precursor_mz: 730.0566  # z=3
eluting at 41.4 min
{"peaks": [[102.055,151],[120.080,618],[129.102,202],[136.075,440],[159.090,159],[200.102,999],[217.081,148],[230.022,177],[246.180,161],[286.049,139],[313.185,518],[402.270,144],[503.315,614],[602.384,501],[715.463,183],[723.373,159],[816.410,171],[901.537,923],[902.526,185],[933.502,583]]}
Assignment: AQIVEQFIDNEGELVTGVVK
Conf.: 0.90
PTMs: none
Molecular formula: C97H158N24O33
Calculated monoisotopic mass: 2187.1423 Da
Precursor error: +2.6 ppm
Intensity explained: 72%
Order not shown by the fragments: A1-Q2, V4-F7, I8-E11, G12-E13, G17-V18, V19-K20
Fragment assignments: 102.055 -> imm(E), 120.080 -> imm(F), 129.102 -> y1-H2O, 200.102 -> b2, 246.180 -> y2, 313.185 -> b3, 402.270 -> y4, 503.315 -> y5, 602.384 -> y6, 715.463 -> y7, 816.410 -> b7, 901.537 -> y9

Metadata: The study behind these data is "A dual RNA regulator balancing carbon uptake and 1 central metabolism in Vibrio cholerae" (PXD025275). This one is from Vibrio cholerae O1 biovar El Tor str. N16961. Co-immunoprecipitation proteomics to identify proteins binding the small protein VcdP in Vibrio cholerae. Wild-type cells carrying an empty vector control or a SPA-tagged VcdP over-expression plasmid were pulled down with anti-FLAG antibody, in three replicates each. Experimental condition: material: cell lysate immunoprecipitate; genotype: wild type with SPA-tagged vcdP over-expression plasmid; treatment: anti-FLAG pull-down; medium: LB; time: mid-log phase. Digestion was done with trypsin. Instrument: Q Exactive Plus; fragmentation: HCD.